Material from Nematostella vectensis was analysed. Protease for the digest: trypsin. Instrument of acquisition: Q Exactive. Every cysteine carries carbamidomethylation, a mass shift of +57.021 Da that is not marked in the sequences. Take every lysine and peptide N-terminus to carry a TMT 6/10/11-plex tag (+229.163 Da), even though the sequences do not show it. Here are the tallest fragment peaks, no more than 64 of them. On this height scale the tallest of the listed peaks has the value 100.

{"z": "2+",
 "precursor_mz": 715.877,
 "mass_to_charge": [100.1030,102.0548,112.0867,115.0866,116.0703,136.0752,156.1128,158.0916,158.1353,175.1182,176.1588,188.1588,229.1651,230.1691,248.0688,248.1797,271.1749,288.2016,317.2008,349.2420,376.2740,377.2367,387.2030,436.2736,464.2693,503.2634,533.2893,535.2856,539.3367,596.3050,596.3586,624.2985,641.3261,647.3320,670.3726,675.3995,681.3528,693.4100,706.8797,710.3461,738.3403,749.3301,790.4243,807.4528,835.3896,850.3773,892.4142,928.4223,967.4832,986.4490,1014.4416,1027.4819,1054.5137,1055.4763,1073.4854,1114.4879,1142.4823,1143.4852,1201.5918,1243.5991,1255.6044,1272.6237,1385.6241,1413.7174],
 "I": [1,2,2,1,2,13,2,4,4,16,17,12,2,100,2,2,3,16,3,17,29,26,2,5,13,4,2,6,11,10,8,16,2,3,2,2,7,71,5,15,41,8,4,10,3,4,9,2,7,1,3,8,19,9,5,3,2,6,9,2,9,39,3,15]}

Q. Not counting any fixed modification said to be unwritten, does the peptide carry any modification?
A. None.

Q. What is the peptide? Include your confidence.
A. FSCNPGYK
Estimated confidence: very strong

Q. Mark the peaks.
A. 136.0752: immonium Y, 230.1691: intact tag, 248.0688: SC internal, 349.2420: a1, 376.2740: y1, 377.2367: b1, 436.2736: a2, 464.2693: b2, 539.3367: y2, 596.3050: a3, 596.3586: y3, 624.2985: b3, 675.3995: y4-H2O, 693.4100: y4, 710.3461: a4, 738.3403: b4, 790.4243: y5-NH3, 807.4528: y5, 835.3896: b5, 892.4142: b6, 967.4832: y6, 1027.4819: a7, 1054.5137: y7, 1055.4763: b7

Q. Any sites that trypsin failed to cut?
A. No, none.